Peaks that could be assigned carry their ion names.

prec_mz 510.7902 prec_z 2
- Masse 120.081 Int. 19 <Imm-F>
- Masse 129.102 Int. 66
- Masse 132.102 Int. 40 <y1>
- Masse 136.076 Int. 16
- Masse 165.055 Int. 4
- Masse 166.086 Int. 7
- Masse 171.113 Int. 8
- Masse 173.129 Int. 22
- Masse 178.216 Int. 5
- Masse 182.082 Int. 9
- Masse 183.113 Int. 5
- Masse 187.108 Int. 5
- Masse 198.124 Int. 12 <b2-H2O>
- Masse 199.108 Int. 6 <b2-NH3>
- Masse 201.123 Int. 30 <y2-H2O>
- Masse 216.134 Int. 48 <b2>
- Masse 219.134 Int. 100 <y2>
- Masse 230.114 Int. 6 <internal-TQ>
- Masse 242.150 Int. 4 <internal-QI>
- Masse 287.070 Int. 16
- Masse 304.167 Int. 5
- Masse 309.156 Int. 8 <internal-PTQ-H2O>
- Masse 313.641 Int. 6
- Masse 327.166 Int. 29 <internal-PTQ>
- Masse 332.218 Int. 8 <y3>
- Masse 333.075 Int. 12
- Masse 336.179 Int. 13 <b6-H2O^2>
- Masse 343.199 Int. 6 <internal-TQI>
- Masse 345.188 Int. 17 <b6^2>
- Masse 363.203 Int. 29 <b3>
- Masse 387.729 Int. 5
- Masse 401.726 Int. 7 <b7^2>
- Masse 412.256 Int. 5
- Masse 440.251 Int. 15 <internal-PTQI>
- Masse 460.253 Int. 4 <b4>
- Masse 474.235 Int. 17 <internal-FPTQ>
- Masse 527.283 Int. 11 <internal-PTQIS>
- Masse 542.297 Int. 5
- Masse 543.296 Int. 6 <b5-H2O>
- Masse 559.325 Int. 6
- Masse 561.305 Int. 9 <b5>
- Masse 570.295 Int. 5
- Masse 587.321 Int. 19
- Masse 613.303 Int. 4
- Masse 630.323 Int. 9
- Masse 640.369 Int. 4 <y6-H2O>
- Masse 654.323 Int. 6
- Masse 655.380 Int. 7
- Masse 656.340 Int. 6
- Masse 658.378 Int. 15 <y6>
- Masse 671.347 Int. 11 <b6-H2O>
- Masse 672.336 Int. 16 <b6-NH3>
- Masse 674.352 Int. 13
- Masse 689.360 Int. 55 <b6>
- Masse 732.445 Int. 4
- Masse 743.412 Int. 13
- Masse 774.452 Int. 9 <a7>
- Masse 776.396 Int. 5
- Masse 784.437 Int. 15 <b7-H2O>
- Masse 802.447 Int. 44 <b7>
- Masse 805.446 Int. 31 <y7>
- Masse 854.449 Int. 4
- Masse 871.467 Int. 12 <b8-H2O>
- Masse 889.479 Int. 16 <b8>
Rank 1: SKFPTQISL
Posterior probability: 99%
Other candidates: nothing close
Modifications: none; Precursor error: +0.7 ppm; Share of listed intensity explained: 69%; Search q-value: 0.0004; Source protein: Transcription intermediary factor 1-alpha (TRIM24, O15164); Residues: 457-465; Organism: Homo sapiens; Observed mass: 1019.566 Da; Residues whose order the peaks leave open: S1-K2

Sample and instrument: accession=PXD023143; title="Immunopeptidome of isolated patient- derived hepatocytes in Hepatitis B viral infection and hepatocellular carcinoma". Biological source: Homo sapiens. Experimental condition: extract: HLA-I bound peptides (immunoprecipitation). The analysis was done without digesting the sample with a protease. Instrument and fragmentation method: Orbitrap Fusion Lumos, HCD.